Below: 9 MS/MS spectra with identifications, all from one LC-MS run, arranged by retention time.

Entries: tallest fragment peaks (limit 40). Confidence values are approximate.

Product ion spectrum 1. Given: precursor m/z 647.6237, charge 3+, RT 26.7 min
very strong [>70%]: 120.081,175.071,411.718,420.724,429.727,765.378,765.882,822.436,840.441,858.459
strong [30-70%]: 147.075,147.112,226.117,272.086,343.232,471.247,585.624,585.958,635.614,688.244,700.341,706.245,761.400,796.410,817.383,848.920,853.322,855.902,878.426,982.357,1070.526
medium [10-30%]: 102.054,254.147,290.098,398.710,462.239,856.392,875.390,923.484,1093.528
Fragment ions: 147.11 is y1 +K, 343.23 is y3 +PV, 761.40 is y7, 858.46 is y8 +P, 429.73 is y8²⁺, 175.07 is b2 +SS, 290.10 is b3 +D, 706.25 is b7, 853.32 is b8 +F, 982.36 is b9 +E, 840.44 is y8-H2O, 420.72 is y8-H2O²⁺, 471.25 is y9-H2O²⁺, 1070.53 is y10-H2O, 817.38 is y15-H2O²⁺, 875.39 is y16-NH3²⁺, 272.09 is b3-H2O, 688.24 is b7-H2O, 147.08 is a2, 102.05 is imm E, 120.08 is imm F
Best candidate: SSDSEEAFETPESTTPVK (99%)

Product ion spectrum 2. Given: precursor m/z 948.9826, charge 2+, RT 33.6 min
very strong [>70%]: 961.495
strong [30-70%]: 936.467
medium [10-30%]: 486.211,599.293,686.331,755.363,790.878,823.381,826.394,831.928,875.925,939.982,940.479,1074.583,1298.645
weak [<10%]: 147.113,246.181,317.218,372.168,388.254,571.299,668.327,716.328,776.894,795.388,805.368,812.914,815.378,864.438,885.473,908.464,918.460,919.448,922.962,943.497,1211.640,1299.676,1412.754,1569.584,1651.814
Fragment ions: 147.11 is y1 +K, 246.18 is y2 +V, 317.22 is y3 +A, 388.25 is y4 +A, 864.44 is y8, 961.50 is y9 +P, 1074.58 is y10 +L, 1211.64 is y11 +H, 831.93 is y15²⁺, 372.17 is b3 +SFH, 486.21 is b4 +N, 599.29 is b5 +L, 686.33 is b6 +S, 823.38 is b7 +H, 936.47 is b8 +L, 755.36 is b13²⁺, 790.88 is b14²⁺ +A, 1651.81 is b15 +A, 826.39 is b15²⁺, 875.93 is b16²⁺ +V, 943.50 is y9-H2O, 668.33 is b6-H2O, 805.37 is b7-H2O, 918.46 is b8-H2O, 919.45 is b8-NH3, 571.30 is a5, 795.39 is a7, 939.98 is prec-H2O²⁺, 940.48 is prec-NH3²⁺
Best candidate: SFHNLSHLPPSYEAAVK (99%)

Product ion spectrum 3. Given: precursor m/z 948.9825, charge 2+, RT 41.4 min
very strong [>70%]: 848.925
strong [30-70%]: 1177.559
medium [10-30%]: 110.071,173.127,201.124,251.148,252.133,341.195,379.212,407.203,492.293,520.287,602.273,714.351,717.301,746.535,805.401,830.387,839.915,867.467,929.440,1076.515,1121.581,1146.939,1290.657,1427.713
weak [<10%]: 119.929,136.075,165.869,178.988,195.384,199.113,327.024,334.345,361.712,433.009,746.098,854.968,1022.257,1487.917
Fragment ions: 341.20 is y3 +HGK, 602.27 is y5 +C[+57.0215]T, 717.30 is y6 +D, 830.39 is y7 +I, 929.44 is y8 +V, 1076.52 is y9 +F, 1177.56 is y10 +T, 1290.66 is y11 +L, 1427.71 is y12 +H, 714.35 is y12²⁺, 848.93 is y15²⁺ +PTA, 201.12 is b2 +TV, 839.92 is y15-H2O²⁺, 173.13 is a2, 407.20 is int PTAH, 520.29 is int PTAHL, 110.07 is imm H
Best candidate: TVPTAHLTFVIDC[+57.0215]THGK (99%)

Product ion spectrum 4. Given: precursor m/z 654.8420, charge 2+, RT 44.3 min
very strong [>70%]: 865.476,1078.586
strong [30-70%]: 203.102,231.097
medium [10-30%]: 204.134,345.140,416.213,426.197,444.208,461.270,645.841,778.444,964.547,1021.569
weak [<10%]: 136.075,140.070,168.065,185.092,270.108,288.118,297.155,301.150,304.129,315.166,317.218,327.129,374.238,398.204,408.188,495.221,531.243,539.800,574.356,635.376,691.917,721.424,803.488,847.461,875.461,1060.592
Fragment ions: 204.13 is y2 +GK, 317.22 is y3 +L, 374.24 is y4 +G, 461.27 is y5 +S, 574.36 is y6 +I, 721.42 is y7 +F, 778.44 is y8 +G, 865.48 is y9 +S, 964.55 is y10 +V, 1021.57 is y11 +G, 1078.59 is y12 +G, 539.80 is y12²⁺, 231.10 is b2 +TE, 288.12 is b3 +G, 345.14 is b4 +G, 444.21 is b5 +V, 531.24 is b6 +S, 847.46 is y9-H2O, 270.11 is b3-H2O, 327.13 is b4-H2O, 426.20 is b5-H2O, 203.10 is a2, 416.21 is a5, 645.84 is prec-H2O²⁺, 301.15 is int GGVS, 315.17 is int SGLG
Best candidate: TEGGVSGFISGLGK (99%)

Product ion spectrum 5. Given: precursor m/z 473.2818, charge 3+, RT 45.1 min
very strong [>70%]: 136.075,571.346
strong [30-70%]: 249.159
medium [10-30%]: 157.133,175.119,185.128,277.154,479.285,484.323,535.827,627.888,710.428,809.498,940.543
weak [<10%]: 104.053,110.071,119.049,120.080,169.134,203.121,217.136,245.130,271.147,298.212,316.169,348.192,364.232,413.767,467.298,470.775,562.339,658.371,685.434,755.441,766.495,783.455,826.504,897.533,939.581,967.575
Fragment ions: 175.12 is y1 +R, 484.32 is y4 +PVL, 364.23 is y6²⁺ +SR, 413.77 is y7²⁺ +V, 479.29 is y8²⁺ +M, 535.83 is y9²⁺ +L, 571.35 is y10²⁺ +A, 627.89 is y11²⁺ +L, 277.15 is b2 +YL, 348.19 is b3 +A, 467.30 is y4-NH3, 710.43 is y6-NH3, 809.50 is y7-NH3, 940.54 is y8-NH3, 470.78 is y8-NH3²⁺, 562.34 is y10-H2O²⁺, 249.16 is a2, 157.13 is int LA-CO, 185.13 is int LA, 217.14 is int LM-CO, 245.13 is int LM, 298.21 is int LAL, 316.17 is int ALM, 104.05 is imm M, 136.08 is imm Y
Best candidate: YLALMVSRPVLR (99%)

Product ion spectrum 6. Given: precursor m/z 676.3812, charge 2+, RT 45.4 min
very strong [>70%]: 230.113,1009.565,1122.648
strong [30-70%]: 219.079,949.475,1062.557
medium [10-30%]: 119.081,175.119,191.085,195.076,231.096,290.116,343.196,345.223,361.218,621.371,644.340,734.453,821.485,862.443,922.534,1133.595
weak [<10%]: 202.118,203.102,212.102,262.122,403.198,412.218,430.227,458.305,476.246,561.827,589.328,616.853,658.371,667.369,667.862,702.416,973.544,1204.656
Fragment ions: 175.12 is y1 +R, 345.22 is y3 +GL, 458.31 is y4 +I, 621.37 is y5 +Y, 734.45 is y6 +L, 821.49 is y7 +S, 922.53 is y8 +T, 1009.57 is y9 +S, 1122.65 is y10 +L, 561.83 is y10²⁺, 230.11 is b2 +TQ, 343.20 is b3 +L, 430.23 is b4 +S, 616.85 is y11-H2O²⁺, 212.10 is b2-H2O, 412.22 is b4-H2O, 202.12 is a2, 667.37 is prec-H2O²⁺, 667.86 is prec-NH3²⁺
Best candidate: TQLSTSLYIGLR (99%)

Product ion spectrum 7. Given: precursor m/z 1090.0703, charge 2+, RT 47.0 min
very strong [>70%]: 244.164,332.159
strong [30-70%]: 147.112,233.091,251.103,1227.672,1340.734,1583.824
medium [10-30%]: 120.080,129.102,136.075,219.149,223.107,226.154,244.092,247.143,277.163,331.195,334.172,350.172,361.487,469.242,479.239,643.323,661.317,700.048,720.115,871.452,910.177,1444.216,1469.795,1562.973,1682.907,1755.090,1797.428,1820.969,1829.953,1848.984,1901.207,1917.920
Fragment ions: 147.11 is y1 +K, 244.16 is y2 +P, 331.20 is y3 +S, 661.32 is y6 +SNE, 871.45 is y8 +PI, 1227.67 is y11 +SLR, 1340.73 is y12 +L, 1469.80 is y13 +E, 1583.82 is y14 +N, 1682.91 is y15 +V, 1829.95 is y16 +F, 251.10 is b2 +YS, 350.17 is b3 +V, 1848.98 is b16, 129.10 is y1-H2O, 226.15 is y2-H2O, 233.09 is b2-H2O, 332.16 is b3-H2O, 223.11 is a2, 219.15 is int VF-CO, 244.09 is int NE, 247.14 is int VF, 120.08 is imm F, 136.08 is imm Y
Best candidate: YSVFVNELSLRPISNESPK (99%)

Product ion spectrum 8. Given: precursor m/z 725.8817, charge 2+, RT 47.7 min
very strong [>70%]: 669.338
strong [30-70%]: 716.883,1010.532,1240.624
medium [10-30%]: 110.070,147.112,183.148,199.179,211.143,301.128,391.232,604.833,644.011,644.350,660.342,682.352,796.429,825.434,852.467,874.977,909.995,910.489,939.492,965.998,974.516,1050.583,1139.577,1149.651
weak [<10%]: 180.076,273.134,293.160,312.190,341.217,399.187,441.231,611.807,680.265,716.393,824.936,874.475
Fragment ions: 147.11 is y1 +K, 391.23 is y3 +PF, 682.35 is y6 +GSF, 852.47 is y8 +GL, 939.49 is y9 +S, 1010.53 is y10 +A, 1139.58 is y11 +E, 1240.62 is y12 +T, 669.34 is y13²⁺ +P, 211.14 is b2 +LP, 312.19 is b3 +T, 441.23 is b4 +E, 611.81 is y12-H2O²⁺, 660.34 is y13-H2O²⁺, 183.15 is a2, 716.88 is prec-H2O²⁺, 399.19 is int PTEA
Best candidate: LPTEASGLGSFPFK (99%)

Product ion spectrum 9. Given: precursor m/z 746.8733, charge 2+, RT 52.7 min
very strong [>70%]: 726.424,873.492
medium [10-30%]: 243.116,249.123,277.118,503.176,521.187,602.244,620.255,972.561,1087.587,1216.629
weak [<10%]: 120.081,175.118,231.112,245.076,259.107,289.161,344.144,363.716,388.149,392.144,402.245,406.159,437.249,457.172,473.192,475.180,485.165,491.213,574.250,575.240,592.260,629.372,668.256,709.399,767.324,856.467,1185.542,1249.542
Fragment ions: 175.12 is y1 +R, 289.16 is y2 +N, 402.25 is y3 +L, 629.37 is y5 +NI, 726.42 is y6 +P, 363.72 is y6²⁺, 873.49 is y7 +F, 437.25 is y7²⁺, 972.56 is y8 +V, 1087.59 is y9 +D, 1216.63 is y10 +E, 277.12 is b2 +EF, 406.16 is b3 +E, 521.19 is b4 +D, 620.26 is b5 +V, 767.32 is b6 +F, 709.40 is y6-NH3, 856.47 is y7-NH3, 259.11 is b2-H2O, 388.15 is b3-H2O, 503.18 is b4-H2O, 602.24 is b5-H2O, 249.12 is a2, 592.26 is a5, 245.08 is int ED, 344.14 is int EDV, 392.14 is int FED, 491.21 is int FEDV, 120.08 is imm F
Best candidate: EFEDVFPNILNR (99%)

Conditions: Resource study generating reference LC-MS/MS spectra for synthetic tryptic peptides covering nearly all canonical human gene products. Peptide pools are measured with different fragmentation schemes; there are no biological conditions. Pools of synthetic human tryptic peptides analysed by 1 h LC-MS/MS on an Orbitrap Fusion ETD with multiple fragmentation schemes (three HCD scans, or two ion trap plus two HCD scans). Acquired with HCD fragmentation. No biological sample was used; the peptides were synthesised.